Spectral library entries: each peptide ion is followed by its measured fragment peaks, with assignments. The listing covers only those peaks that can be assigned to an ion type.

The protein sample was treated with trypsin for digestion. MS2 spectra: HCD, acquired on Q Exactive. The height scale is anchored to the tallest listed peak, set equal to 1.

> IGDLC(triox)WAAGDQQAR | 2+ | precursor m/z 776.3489
peak_mz 159.0913; intensity 0.05; assignment W immonium | peak_mz 171.1125; intensity 0.02; assignment b2 | peak_mz 175.1183; intensity 0.14; assignment y1 | peak_mz 244.0917; intensity 0.05; assignment int DQ |
peak_mz 246.1552; intensity 0.09; assignment y2 | peak_mz 286.1387; intensity 0.31; assignment b3 | peak_mz 357.1850; intensity 0.02; assignment y3-17 | peak_mz 371.2275; intensity 0.12; assignment a4 |
peak_mz 374.2135; intensity 0.05; assignment y3 | peak_mz 399.2226; intensity 0.14; assignment b4 | peak_mz 409.1162; intensity 0.05; assignment int C(triox)WA | peak_mz 437.1313; intensity 0.03; assignment int GDLC(triox) |
peak_mz 451.1635; intensity 0.02; assignment int LC(triox)W | peak_mz 485.2457; intensity 0.06; assignment y4-17 | peak_mz 502.2719; intensity 0.31; assignment y4 | peak_mz 522.1998; intensity 0.02; assignment int LC(triox)WA |
peak_mz 550.2170; intensity 0.13; assignment b5 | peak_mz 599.2820; intensity 0.02; assignment y5-18 | peak_mz 617.2965; intensity 0.08; assignment y5 | peak_mz 674.3202; intensity 0.62; assignment y6 |
peak_mz 708.3019; intensity 0.03; assignment a6 | peak_mz 728.3322; intensity 0.03; assignment y7-17 | peak_mz 736.2927; intensity 0.03; assignment b6 | peak_mz 745.3569; intensity 0.63; assignment y7 |
peak_mz 798.3833; intensity 0.02; assignment y8-18 | peak_mz 799.3718; intensity 0.04; assignment y8-17 | peak_mz 816.3940; intensity 1.00; assignment y8 | peak_mz 1002.4718; intensity 0.27; assignment y9
Confidence in the match: 90%

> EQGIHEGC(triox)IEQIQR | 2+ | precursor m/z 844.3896
peak_mz 110.0712; intensity 0.09; assignment H immonium | peak_mz 175.1186; intensity 0.47; assignment y1 | peak_mz 240.0983; intensity 0.04; assignment b2-18 | peak_mz 242.1493; intensity 0.04; assignment int QI |
peak_mz 267.1086; intensity 0.05; assignment int HE | peak_mz 285.1668; intensity 0.03; assignment y2-18 | peak_mz 286.1496; intensity 0.12; assignment y2-17 | peak_mz 297.1185; intensity 0.05; assignment b3-18 |
peak_mz 303.1767; intensity 0.88; assignment y2 | peak_mz 315.1304; intensity 0.07; assignment b3 | peak_mz 399.2351; intensity 0.05; assignment y3-17 | peak_mz 416.2607; intensity 0.79; assignment y3 |
peak_mz 475.1223; intensity 0.06; assignment int HEGC(triox) | peak_mz 526.3090; intensity 0.07; assignment y4-18 | peak_mz 527.2958; intensity 0.13; assignment y4-17 | peak_mz 537.2773; intensity 0.07; assignment a5 |
peak_mz 544.3192; intensity 0.73; assignment y4 | peak_mz 547.2631; intensity 0.11; assignment b5-18 | peak_mz 565.2713; intensity 0.08; assignment b5 | peak_mz 655.3513; intensity 0.09; assignment y5-18 |
peak_mz 656.3357; intensity 0.11; assignment y5-17 | peak_mz 673.3619; intensity 1.00; assignment y5 | peak_mz 676.3010; intensity 0.10; assignment b6-18 | peak_mz 694.3116; intensity 0.07; assignment b6 |
peak_mz 733.3236; intensity 0.21; assignment b7-18 | peak_mz 751.3288; intensity 0.09; assignment b7 | peak_mz 769.4148; intensity 0.04; assignment y6-17 | peak_mz 786.4440; intensity 0.40; assignment y6 |
peak_mz 884.3210; intensity 0.15; assignment b8-18 | peak_mz 997.4060; intensity 0.04; assignment b9-18 | peak_mz 1015.4109; intensity 0.04; assignment b9 | peak_mz 1126.4404; intensity 0.05; assignment b10-18 |
peak_mz 1260.5520; intensity 0.04; assignment y10
Confidence in the match: 90%

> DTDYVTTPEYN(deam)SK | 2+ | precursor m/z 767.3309
peak_mz 129.1022; intensity 0.09; assignment y1-18 | peak_mz 130.0864; intensity 0.04; assignment y1-17 | peak_mz 136.0755; intensity 0.46; assignment Y immonium | peak_mz 147.1127; intensity 0.07; assignment y1 |
peak_mz 189.0864; intensity 0.21; assignment a2 | peak_mz 199.0712; intensity 0.38; assignment b2-18 | peak_mz 199.1070; intensity 0.05; assignment int TP | peak_mz 201.1238; intensity 0.04; assignment int VT |
peak_mz 217.0814; intensity 0.31; assignment b2 | peak_mz 227.1025; intensity 0.14; assignment int PE | peak_mz 234.1454; intensity 0.18; assignment y2 | peak_mz 235.1442; intensity 0.11; assignment int YV-28 |
peak_mz 251.1024; intensity 0.26; assignment int DY-28 | peak_mz 263.1388; intensity 0.07; assignment int YV | peak_mz 279.0967; intensity 0.17; assignment int DY | peak_mz 314.0977; intensity 0.64; assignment b3-18 |
peak_mz 328.1496; intensity 0.04; assignment int TPE | peak_mz 332.1080; intensity 0.93; assignment b3 | peak_mz 349.1701; intensity 0.20; assignment y3 | peak_mz 378.1659; intensity 0.06; assignment int DYV |
peak_mz 380.1437; intensity 0.06; assignment int TDY | peak_mz 390.1669; intensity 0.08; assignment int PEY | peak_mz 467.1775; intensity 0.27; assignment a4 | peak_mz 477.1604; intensity 0.05; assignment b4-18 |
peak_mz 494.2229; intensity 0.06; assignment y4-18 | peak_mz 495.1708; intensity 0.26; assignment b4 | peak_mz 505.1920; intensity 0.45; assignment int PEYN(deam) | peak_mz 512.2338; intensity 0.27; assignment y4 |
peak_mz 720.3160; intensity 0.11; assignment y6-18 | peak_mz 738.3299; intensity 1.00; assignment y6 | peak_mz 839.3745; intensity 0.31; assignment y7 | peak_mz 922.4106; intensity 0.04; assignment y8-18 |
peak_mz 940.4240; intensity 0.73; assignment y8 | peak_mz 1039.4941; intensity 0.26; assignment y9 | peak_mz 1317.5773; intensity 0.04; assignment y11
Confidence in the match: 99%

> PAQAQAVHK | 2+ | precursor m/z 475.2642
peak_mz 110.0713; intensity 0.60; assignment H immonium | peak_mz 129.1021; intensity 0.21; assignment y1-18 | peak_mz 130.0859; intensity 0.15; assignment y1-17 | peak_mz 141.1019; intensity 1.00; assignment a2 |
peak_mz 147.1124; intensity 0.24; assignment y1 | peak_mz 169.0967; intensity 0.67; assignment b2 | peak_mz 200.1022; intensity 0.18; assignment int AQ | peak_mz 237.1340; intensity 0.08; assignment int VH |
peak_mz 266.1604; intensity 0.46; assignment y2-18 | peak_mz 269.1595; intensity 0.07; assignment a3 | peak_mz 271.1396; intensity 0.12; assignment int AQA | peak_mz 284.1709; intensity 0.70; assignment y2 |
peak_mz 297.1549; intensity 0.45; assignment b3 | peak_mz 368.1913; intensity 0.15; assignment b4 | peak_mz 370.2082; intensity 0.08; assignment int AQAV | peak_mz 382.7063; intensity 0.14; assignment y7-17^2 |
peak_mz 383.2431; intensity 0.15; assignment y3 | peak_mz 391.2159; intensity 0.05; assignment y7^2 | peak_mz 399.1977; intensity 0.09; assignment int AQAQ | peak_mz 426.7371; intensity 0.06; assignment y8^2 |
peak_mz 454.2778; intensity 0.18; assignment y4 | peak_mz 466.7532; intensity 0.05; assignment precursor-17^2 | peak_mz 496.2514; intensity 0.08; assignment b5 | peak_mz 550.2596; intensity 0.07; assignment b6-17 |
peak_mz 565.3106; intensity 0.12; assignment y5-17 | peak_mz 567.2872; intensity 0.16; assignment b6 | peak_mz 582.3347; intensity 0.12; assignment y5 | peak_mz 653.3720; intensity 0.57; assignment y6 |
peak_mz 666.3575; intensity 0.10; assignment b7 | peak_mz 764.4062; intensity 0.35; assignment y7-17 | peak_mz 781.4297; intensity 0.32; assignment y7 | peak_mz 852.4662; intensity 0.57; assignment y8
Confidence in the match: 99%